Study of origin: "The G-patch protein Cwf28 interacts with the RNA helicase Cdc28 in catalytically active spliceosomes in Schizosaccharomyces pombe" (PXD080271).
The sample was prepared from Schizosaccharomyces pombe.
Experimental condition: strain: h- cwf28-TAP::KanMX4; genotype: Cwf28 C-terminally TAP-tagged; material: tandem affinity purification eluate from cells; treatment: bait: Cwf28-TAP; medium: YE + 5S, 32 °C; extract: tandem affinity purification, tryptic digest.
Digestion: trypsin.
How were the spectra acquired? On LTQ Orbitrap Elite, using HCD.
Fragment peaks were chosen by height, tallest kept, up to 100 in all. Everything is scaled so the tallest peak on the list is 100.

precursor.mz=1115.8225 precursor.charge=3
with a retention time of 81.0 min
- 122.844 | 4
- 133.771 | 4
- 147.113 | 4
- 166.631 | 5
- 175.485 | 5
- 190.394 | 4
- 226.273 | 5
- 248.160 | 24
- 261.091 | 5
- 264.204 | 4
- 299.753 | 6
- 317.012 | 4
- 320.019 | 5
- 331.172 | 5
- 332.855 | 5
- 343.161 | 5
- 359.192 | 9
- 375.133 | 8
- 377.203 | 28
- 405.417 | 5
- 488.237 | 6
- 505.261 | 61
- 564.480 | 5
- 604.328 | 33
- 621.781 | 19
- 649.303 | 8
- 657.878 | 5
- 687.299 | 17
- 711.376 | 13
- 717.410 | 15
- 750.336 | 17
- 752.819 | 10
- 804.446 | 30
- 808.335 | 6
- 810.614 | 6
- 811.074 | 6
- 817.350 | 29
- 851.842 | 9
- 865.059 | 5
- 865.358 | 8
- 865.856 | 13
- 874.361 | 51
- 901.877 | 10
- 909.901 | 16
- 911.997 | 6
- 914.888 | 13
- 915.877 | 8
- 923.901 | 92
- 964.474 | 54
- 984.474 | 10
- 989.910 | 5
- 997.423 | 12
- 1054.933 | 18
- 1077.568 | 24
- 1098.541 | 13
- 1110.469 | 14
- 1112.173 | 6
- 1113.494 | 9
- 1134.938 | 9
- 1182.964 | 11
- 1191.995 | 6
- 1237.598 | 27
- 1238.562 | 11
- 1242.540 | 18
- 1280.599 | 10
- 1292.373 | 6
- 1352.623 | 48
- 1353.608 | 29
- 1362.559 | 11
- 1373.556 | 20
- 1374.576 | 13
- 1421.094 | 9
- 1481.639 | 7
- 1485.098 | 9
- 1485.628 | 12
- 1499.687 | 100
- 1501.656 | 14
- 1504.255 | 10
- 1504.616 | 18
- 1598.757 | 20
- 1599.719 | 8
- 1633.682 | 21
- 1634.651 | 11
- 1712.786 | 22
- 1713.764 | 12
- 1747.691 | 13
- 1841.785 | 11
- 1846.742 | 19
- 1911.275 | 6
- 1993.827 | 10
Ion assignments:
147.113 → y1 +K
248.160 → y2 +T
377.203 → y3 +E
505.261 → y4 +Q
604.328 → y5 +V
717.410 → y6 +L
804.446 → y7 +S
964.474 → y8 +C[Carbamidomethyl]
1077.568 → y9 +L
1237.598 → y10 +C[Carbamidomethyl]
1352.623 → y11 +D
1499.687 → y12 +F
750.336 → y12^2
1598.757 → y13 +V
1712.786 → y14 +N
711.376 → b6
984.474 → b9 +GSE
1242.540 → b11 +EE
621.781 → b11^2
687.299 → b12^2 +M
1504.616 → b13 +M
752.819 → b13^2
1633.682 → b14 +E
817.350 → b14^2
874.361 → b15^2 +N
923.901 → b16^2 +V
1993.827 → b17 +F
997.423 → b17^2
1054.933 → b18^2 +D
1421.094 → b24^2
359.192 → y3-H2O
488.237 → y4-NH3
1373.556 → y23-NH3^2
808.335 → b14-H2O^2
865.358 → b15-H2O^2
865.856 → b15-NH3^2
914.888 → b16-H2O^2
1362.559 → b23-H2O^2
261.091 → int(EM)
343.161 → int(ENV)
375.133 → int(MEN)
Candidate peptides:
1. LRDPTQGSEEEMMENVFDC[Carbamidomethyl]LC[Carbamidomethyl]SLVQETK 90%
Modifications: carbamidomethylation on C19 and carbamidomethylation on C21 | Chemical formula: C137H221N37O52S4 | Mass error: -6.3 ppm | Bond coverage: 19 of 27 | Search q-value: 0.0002 | Protein match: Beta-catenin-like protein 1 homolog (ctnnbl1, Q9UUK1) | Taxon: Schizosaccharomyces pombe